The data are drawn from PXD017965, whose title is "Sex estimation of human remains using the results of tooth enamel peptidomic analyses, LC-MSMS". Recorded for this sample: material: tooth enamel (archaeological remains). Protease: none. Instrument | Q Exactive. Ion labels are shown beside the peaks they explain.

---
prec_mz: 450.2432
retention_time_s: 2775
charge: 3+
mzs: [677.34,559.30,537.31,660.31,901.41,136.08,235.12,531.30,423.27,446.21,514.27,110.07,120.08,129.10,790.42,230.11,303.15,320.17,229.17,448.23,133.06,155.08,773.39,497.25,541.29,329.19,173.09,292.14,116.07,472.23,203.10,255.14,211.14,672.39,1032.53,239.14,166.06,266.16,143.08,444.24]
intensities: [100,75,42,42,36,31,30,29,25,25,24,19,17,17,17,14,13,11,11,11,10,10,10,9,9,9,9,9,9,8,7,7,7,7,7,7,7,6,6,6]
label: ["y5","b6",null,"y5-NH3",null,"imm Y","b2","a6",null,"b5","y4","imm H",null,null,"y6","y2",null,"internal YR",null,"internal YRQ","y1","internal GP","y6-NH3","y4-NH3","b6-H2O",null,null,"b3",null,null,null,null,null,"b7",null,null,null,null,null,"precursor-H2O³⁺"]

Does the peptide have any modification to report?
No, none.

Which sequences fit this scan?
PHGPGLIYRQPN
Estimated confidence: very high, 99%

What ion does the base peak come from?
The peak at m/z 677.34 is assigned to y5, which represents the last 5 residues (YRQPN), charge 1+.

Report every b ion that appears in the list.
b2, b3, b5, b6 and b7.

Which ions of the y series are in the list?
y1, y2, y4, y5 and y6.